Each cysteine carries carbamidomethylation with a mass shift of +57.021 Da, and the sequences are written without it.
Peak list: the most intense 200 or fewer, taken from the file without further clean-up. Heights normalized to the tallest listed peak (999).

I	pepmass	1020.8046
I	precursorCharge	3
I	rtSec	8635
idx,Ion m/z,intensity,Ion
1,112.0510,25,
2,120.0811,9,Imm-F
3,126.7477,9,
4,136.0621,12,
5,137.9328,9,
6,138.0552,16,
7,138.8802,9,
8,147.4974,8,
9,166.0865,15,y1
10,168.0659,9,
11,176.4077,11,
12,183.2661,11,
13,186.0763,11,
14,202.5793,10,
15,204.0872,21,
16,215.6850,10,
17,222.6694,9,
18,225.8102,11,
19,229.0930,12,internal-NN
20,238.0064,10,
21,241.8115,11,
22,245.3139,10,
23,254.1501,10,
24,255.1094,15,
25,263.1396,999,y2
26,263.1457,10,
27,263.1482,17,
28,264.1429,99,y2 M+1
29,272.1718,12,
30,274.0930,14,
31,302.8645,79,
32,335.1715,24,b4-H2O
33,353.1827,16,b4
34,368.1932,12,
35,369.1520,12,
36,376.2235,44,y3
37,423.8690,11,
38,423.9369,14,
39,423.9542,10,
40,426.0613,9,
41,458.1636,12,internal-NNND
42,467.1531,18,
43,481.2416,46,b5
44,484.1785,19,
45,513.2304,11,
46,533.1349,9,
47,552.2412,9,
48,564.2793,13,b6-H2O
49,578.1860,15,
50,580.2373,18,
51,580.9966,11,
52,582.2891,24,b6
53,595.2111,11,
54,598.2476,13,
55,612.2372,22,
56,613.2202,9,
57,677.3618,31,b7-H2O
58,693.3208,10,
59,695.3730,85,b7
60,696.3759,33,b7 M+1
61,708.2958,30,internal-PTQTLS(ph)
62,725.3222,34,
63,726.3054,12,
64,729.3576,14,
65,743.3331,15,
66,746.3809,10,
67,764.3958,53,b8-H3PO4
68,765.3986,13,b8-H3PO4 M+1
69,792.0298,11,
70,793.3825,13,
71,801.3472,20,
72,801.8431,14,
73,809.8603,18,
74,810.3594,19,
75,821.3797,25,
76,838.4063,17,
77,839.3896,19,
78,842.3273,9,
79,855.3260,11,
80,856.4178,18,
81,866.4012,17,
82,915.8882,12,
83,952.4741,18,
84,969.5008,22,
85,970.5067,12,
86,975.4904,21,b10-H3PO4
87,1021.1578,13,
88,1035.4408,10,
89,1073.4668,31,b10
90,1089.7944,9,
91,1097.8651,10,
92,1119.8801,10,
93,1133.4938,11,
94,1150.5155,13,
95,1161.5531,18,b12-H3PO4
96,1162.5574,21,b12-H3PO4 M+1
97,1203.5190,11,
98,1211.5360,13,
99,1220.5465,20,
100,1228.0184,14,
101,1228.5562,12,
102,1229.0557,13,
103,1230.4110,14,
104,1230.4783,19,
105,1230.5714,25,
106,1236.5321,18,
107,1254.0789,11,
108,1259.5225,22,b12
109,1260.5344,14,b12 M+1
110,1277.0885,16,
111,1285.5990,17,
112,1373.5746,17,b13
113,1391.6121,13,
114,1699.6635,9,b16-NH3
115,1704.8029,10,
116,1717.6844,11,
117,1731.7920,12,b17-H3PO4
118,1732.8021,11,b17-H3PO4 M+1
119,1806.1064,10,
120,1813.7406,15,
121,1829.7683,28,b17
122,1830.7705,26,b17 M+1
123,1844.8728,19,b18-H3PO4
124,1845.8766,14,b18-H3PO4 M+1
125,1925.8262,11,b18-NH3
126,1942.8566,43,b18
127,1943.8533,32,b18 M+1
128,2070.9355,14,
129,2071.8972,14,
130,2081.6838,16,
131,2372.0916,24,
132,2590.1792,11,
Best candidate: PGPTQTLS(ph)PNGENNNDIIQDNNGTIIPF
Chance of being right: 99%
Mods: phosphorylation on S8; Share of listed intensity explained: 58%; Bonds covered: 12 of 27; Protein: Microtubule-associated protein RP/EB family member 2 (MAPRE2, Q15555); Organism: Homo sapiens; Observed mass: 3059.392 Da; Order not fixed by the main ion series: P1-T4, S8-N10, G11-E12, N14-I17, Q19-I25

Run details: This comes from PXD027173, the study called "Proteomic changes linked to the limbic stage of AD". Sample source (organism): Homo sapiens. Conditions of this sample: material: brain tissue, entorhinal cortex; clinical group: Alzheimer's disease (Braak stage III-IV); extract: Fe(III)-IMAC phosphopeptide enrichment. The protein sample was treated with trypsin for digestion. The fragmentation method was HCD, and the measurements were made on Q Exactive HF.